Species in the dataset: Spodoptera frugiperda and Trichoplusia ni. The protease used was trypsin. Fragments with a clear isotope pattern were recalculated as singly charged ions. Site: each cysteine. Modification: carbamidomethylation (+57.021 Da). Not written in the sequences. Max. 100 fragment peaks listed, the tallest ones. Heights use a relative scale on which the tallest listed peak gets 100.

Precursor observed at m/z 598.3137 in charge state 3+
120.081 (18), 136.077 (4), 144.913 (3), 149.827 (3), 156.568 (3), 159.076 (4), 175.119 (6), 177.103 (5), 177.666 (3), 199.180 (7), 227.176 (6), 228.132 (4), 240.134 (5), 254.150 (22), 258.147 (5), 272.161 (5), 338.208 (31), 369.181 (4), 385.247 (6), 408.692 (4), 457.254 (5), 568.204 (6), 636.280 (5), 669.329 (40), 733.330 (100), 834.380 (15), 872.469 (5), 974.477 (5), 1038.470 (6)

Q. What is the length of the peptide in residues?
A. Length: 17 residues.

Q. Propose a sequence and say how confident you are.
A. ASIILSGLGFTPDM[+15.9949]QAR
Confidence in the match: 0.99
Other candidates: none in contention

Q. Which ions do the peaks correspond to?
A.
175.119,y1+
636.280,y5+
733.330,y6+
834.380,y7+
1038.470,y9+
159.076,b2+
272.161,b3+
385.247,b4+
457.254,y4-CH4SO+
669.329,y6-CH4SO+
408.692,y7-H2O++
974.477,y9-CH4SO+
254.150,b3-H2O+
199.180,int(II-CO)
227.176,int(II)
240.134,int(LSG-H2O)
258.147,int(LSG)
120.081,F immonium